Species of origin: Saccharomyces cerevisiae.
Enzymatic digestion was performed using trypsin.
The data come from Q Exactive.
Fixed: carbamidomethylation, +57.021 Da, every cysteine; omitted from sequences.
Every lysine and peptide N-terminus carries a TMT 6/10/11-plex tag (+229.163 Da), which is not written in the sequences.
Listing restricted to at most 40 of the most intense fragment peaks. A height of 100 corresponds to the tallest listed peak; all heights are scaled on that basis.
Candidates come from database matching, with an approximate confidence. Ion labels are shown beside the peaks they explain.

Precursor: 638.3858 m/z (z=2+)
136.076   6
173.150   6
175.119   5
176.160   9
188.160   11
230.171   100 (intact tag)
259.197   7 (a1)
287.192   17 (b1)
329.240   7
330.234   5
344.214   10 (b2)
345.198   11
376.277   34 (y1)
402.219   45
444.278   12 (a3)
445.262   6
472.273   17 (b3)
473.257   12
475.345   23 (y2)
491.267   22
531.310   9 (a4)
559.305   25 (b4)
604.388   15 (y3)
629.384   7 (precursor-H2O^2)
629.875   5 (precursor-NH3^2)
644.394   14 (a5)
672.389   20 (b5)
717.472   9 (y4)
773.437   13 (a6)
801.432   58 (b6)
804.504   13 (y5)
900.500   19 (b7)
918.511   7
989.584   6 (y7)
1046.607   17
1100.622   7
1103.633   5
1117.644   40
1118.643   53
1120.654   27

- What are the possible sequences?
  GGQSLEVK
Confidence in the match: high

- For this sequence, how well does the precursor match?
  Against the calculated m/z of 638.3873, the error is -2.3 ppm.

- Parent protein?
  Obg-like ATPase 1 (OLA1, P38219), residues 174 to 181.

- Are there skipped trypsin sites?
  No missed sites.